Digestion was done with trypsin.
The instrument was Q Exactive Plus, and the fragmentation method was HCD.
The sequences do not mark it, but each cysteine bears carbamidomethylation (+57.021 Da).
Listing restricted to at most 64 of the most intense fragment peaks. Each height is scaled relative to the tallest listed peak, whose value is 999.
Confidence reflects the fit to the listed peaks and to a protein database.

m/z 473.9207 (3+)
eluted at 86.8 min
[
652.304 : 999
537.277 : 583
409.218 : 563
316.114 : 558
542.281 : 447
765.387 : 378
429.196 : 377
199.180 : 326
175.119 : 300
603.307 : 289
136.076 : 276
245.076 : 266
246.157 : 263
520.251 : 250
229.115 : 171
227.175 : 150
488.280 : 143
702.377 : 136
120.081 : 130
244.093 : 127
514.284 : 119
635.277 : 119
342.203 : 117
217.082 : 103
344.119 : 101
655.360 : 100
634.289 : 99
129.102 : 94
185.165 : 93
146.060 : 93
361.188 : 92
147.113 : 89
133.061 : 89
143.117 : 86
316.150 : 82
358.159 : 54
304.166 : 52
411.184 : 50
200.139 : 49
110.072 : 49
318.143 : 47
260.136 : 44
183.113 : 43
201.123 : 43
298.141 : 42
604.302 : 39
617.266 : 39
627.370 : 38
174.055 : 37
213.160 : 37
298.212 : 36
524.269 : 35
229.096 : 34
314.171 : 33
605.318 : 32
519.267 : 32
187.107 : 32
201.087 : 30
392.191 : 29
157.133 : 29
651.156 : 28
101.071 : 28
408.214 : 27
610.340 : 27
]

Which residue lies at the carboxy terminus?
Arginine, i.e. R.

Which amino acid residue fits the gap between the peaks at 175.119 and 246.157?
The residue mass of alanine (A) is 71.037, which matches the gap of 71.038.

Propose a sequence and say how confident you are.
LIDEALLDQYAR
Conf.: 0.99

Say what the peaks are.
175.119 is y1, 246.157 is y2, 409.218 is y3, 537.277 is y4, 652.304 is y5, 765.387 is y6, 227.175 is b2, 342.203 is b3, 542.281 is b5, 655.360 is b6, 392.191 is y3-NH3, 519.267 is y4-H2O, 520.251 is y4-NH3, 634.289 is y5-H2O, 635.277 is y5-NH3, 318.143 is y5-NH3²⁺, 524.269 is b5-H2O, 199.180 is a2, 514.284 is a5, 627.370 is a6, 201.087 is internal-EA, 244.093 is internal-DQ, 245.076 is internal-DE, 298.212 is internal-ALL, 314.171 is internal-EAL, 316.114 is internal-DEA, 358.159 is internal-IDE, 429.196 is internal-IDEA, 101.071 is imm(Q), 136.076 is imm(Y)
Another precursor seems to contribute: ESVIWVVDGGNIK (3+, m/z 472.59): 147.113 is y1, 217.082 is b2, 316.150 is b3, 488.280 is y5, 603.307 is y6, 702.377 is y7